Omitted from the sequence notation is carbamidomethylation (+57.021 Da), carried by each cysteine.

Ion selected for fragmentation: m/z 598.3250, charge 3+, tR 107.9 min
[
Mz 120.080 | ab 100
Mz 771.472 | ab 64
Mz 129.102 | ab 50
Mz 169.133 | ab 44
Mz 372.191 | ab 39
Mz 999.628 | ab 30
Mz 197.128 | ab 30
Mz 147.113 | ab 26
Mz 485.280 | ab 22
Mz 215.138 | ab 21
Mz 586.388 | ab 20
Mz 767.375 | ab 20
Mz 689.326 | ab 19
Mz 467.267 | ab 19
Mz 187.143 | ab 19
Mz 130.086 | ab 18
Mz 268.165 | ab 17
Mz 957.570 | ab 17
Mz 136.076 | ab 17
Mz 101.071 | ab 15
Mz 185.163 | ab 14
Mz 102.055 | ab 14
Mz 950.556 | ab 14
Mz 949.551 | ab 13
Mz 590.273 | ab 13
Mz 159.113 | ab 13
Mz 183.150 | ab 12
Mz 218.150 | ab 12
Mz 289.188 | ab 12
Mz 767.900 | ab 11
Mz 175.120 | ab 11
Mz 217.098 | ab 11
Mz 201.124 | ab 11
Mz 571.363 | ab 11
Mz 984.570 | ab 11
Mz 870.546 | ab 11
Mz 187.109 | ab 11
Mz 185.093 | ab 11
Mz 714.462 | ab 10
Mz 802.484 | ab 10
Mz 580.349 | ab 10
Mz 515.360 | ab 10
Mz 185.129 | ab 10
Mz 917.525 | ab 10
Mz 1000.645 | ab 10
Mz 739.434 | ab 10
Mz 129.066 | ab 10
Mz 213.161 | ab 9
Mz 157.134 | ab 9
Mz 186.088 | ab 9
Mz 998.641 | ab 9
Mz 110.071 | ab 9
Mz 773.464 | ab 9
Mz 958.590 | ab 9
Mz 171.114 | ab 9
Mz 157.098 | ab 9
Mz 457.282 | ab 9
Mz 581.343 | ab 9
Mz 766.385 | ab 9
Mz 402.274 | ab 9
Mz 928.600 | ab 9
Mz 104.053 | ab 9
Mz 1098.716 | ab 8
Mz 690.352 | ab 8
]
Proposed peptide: TNCTLVFSVGQALLAAK (0.99)
Chemical formula: C79H133N21O24S | Monoisotopic mass: 1791.9553 Da | Error: -1.2 ppm | Cleavages seen: 11 of 16 | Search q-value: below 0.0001 | Neutral mass: 1791.953 Da | Order not shown by the fragments: T1-V6
Matched peaks:
Q immonium 101.071
F immonium 120.080
y1-H2O+ 129.102
y1-NH3+ 130.086
y1+ 147.113
y2-NH3+ 201.124
y2+ 218.150
y3+ 289.188
internal SVGQ 372.191
y4+ 402.274
y5+ 515.360
y6+ 586.388
b6+ 689.326
y7+ 714.462
y8+ 771.472
y9+ 870.546
y10+ 957.570

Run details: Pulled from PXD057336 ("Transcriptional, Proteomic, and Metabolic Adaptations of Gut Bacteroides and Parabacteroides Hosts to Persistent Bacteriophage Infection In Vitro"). Protease for the digest: trypsin. The measurements used Orbitrap Exploris 480 as the mass spectrometer and HCD for fragmentation.